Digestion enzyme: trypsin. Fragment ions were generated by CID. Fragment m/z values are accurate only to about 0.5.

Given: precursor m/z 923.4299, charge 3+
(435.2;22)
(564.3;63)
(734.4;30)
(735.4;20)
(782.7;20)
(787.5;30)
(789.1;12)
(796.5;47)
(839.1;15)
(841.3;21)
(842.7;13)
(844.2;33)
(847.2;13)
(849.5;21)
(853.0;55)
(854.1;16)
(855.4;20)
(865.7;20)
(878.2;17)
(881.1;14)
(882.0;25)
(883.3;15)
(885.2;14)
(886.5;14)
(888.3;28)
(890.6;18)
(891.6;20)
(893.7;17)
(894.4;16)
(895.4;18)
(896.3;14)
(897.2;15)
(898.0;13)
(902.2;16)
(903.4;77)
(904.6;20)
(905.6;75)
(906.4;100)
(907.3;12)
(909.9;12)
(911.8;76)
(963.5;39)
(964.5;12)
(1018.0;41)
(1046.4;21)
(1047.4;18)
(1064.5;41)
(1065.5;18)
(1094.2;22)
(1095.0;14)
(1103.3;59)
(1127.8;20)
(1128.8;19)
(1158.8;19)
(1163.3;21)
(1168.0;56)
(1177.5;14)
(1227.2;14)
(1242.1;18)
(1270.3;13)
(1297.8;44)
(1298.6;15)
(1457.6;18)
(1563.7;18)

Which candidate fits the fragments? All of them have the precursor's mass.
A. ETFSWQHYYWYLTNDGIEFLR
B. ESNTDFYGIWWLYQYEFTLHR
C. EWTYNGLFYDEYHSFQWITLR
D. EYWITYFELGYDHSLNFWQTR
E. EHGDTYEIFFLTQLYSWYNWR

Choice A, ETFSWQHYYWYLTNDGIEFLR. The b and y ion matches total 16 for A, 1 for B, 5 for C, 4 for D and 3 for E.

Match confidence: very strong, 99%
Fragment ions: {"y3": 435.2, "y4": 564.3, "y6": 734.4, "y7": 849.5, "y8": 963.5, "y9": 1064.5, "y10": 1177.5, "b11++": 796.5, "b12++": 853.0, "b13++": 903.4, "b15++": 1018.0, "b16++": 1046.4, "b17++": 1103.3, "b18++": 1168.0, "b20++": 1297.8, "b11-H2O++": 787.5, "b13-H2O++": 894.4, "b17-H2O++": 1094.2, "y8 isotope": 964.5, "y9 isotope": 1065.5}